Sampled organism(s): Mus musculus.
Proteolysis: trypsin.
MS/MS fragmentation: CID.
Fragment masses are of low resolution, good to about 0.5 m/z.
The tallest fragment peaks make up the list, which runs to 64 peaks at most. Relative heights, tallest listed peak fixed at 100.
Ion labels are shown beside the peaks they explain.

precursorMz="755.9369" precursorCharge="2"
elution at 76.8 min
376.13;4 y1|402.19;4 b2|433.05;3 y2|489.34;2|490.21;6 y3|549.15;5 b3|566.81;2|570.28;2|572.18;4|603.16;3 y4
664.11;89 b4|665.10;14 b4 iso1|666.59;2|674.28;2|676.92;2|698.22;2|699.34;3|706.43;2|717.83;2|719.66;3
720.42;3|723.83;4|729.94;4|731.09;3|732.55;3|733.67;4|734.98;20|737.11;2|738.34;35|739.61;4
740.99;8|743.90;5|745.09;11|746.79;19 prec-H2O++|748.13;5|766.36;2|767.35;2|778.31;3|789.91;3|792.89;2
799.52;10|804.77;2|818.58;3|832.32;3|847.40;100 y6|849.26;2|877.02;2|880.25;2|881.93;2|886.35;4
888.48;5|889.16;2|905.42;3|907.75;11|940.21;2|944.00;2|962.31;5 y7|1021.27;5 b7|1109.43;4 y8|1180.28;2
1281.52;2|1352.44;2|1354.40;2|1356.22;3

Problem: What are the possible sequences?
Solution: (tmt)-TAFDPFLGGK(tmt) [99%]

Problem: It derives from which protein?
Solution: Heat shock protein 105 kDa (Hsph1, Q61699), residues 225 to 234.

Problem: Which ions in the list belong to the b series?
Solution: b2, b3, b4 and b7.